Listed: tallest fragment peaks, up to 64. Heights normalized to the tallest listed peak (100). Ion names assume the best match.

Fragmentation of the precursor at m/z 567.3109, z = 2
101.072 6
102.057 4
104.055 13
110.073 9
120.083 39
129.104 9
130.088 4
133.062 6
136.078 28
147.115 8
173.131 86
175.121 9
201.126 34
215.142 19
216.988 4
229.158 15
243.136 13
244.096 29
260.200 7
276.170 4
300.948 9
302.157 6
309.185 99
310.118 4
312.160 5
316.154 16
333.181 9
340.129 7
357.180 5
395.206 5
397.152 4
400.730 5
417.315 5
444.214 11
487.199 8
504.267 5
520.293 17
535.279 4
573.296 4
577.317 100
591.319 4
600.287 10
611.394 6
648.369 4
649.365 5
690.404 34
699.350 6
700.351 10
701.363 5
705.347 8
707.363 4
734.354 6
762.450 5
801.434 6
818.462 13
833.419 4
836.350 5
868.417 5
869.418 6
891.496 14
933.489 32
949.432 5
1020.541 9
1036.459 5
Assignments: 101.07 = imm(Q) | 120.08 = imm(F) | 173.13 = a2 | 175.12 = y1 | 201.13 = b2 | 244.10 = int(DQ) | 276.17 = y2 | 316.15 = b3 | 357.18 = int(LDQ) | 400.73 = y7-H2O 2+ | 444.21 = b4 | 520.29 = y4 | 577.32 = y5 | 690.40 = y6 | 801.43 = y7-NH3 | 818.46 = y7 | 933.49 = y8
Rank 1: SLDQIGPFTR
P(correct): 0.99
Modified residues: none | Share of listed intensity explained: 50% | Bond coverage: 7 of 9 | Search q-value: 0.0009 | Residues whose order the peaks leave open: S1-L2, P7-F8

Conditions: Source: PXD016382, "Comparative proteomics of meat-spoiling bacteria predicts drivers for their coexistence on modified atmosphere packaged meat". Conditions of this sample: material: bacterial cells; medium: meat simulation medium; time: exponential growth phase. Enzymatic digestion was performed using trypsin. Fragment spectra were generated by HCD and measured on Q Exactive HF-X.